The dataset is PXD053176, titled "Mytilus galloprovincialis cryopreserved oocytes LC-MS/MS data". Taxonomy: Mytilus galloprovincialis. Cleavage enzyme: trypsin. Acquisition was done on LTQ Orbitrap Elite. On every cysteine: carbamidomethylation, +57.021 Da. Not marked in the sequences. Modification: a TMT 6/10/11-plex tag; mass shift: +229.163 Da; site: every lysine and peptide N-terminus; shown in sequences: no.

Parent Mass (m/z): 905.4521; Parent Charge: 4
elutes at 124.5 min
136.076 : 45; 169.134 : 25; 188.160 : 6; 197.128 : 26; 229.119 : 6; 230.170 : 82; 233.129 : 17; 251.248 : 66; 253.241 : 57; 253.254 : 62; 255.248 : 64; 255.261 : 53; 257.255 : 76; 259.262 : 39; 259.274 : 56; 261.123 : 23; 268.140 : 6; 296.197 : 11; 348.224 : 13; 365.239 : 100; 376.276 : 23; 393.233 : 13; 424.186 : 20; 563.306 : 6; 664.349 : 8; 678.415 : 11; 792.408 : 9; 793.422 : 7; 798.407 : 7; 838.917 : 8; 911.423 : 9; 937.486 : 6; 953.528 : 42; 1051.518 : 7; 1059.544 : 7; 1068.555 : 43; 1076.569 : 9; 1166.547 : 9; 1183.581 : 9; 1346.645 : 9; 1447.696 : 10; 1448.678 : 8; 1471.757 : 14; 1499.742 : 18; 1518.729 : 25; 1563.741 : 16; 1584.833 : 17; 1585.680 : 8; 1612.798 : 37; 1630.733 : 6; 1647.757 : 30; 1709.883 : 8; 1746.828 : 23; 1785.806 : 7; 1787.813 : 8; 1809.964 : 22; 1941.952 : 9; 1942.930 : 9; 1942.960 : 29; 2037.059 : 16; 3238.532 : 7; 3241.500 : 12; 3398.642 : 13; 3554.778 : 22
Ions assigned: y1 at 376.276; y3++ at 348.224; y5 at 953.528; y6 at 1068.555; y7 at 1183.581; y8 at 1346.645; y9 at 1447.696; y10 at 1518.729; y11 at 1647.757; y12 at 1746.828; y14 at 1942.960; b1 at 393.233; b10 at 1563.741; b11++ at 838.917; y3-NH3 at 678.415; y6-NH3 at 1051.518; y7-NH3 at 1166.547; y11-NH3 at 1630.733; b3-CH4SO at 563.306; b4-CH4SO at 664.349; b5-CH4SO at 792.408; b7-CH4SO at 1076.569; b10-CH4SO at 1499.742; b12-CH4SO at 1709.883; b15-CH4SO at 2037.059; a1 at 365.239; PVV internal at 296.197; PYY internal at 424.186; immonium Y at 136.076; whole tag at 230.170
Shortlist: {"YM(+15.99)STQQRPYYLPVVEATYDDEEYRK": "99%"}
Formula: C157[13C]8H246N36[15N]2O51S; Share of listed intensity explained: 45%; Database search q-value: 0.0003; From protein: Hemicentin (MGAL_10B047027, A0A8B6FU41); Species: Mytilus galloprovincialis